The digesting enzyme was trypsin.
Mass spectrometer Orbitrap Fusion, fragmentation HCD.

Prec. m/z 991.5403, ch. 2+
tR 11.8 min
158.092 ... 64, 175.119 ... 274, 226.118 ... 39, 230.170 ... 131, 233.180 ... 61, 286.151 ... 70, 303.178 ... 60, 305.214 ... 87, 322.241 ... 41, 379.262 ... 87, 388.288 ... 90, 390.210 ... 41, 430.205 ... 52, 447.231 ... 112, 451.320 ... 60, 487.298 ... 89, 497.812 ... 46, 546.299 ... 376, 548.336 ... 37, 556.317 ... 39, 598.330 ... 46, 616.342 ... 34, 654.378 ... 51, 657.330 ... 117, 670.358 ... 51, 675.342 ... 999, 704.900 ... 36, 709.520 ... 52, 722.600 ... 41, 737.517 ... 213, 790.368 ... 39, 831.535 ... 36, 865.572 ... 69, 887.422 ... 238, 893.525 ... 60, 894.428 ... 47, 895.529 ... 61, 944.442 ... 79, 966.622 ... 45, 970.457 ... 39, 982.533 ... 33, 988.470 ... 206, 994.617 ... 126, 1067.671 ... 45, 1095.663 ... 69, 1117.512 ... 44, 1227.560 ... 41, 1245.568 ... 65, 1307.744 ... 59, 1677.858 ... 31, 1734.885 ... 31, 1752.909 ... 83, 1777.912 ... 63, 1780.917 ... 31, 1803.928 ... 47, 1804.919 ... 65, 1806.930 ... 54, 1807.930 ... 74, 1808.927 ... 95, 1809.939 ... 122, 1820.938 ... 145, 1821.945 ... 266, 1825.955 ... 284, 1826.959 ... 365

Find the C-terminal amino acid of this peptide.
R, that is, arginine.

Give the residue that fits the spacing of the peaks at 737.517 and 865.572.
The gap equals 128.055 and corresponds to glutamine (Q), which has a residue mass of 128.059.

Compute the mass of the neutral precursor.
By the relation M = (m/z − 1.00728) × 2, M is 1981.066 Da.

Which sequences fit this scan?
1. (tmtpro)-K(tmtpro)QETPDEVGSQR | confident, 99%

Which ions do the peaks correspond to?
  158.09 y1-NH3
  175.12 y1
  286.15 y2-NH3
  303.18 y2
  305.21 tag ion
  390.21 y3
  430.21 y4-NH3
  447.23 y4
  546.30 y5
  654.38 b6++
  657.33 y6-H2O
  675.34 y6
  709.52 a1
  737.52 b1
  790.37 y7
  865.57 b2
  887.42 y8
  966.62 a3
  970.46 y9-H2O
  982.53 precursor-H2O++
  988.47 y9
  994.62 b3
  1067.67 a4
  1095.66 b4
  1117.51 y10
  1227.56 y11-H2O
  1245.57 y11
  1307.74 b6

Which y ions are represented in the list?
y1, y2, y3, y4, y5, y6, y7, y8, y9, y10 and y11.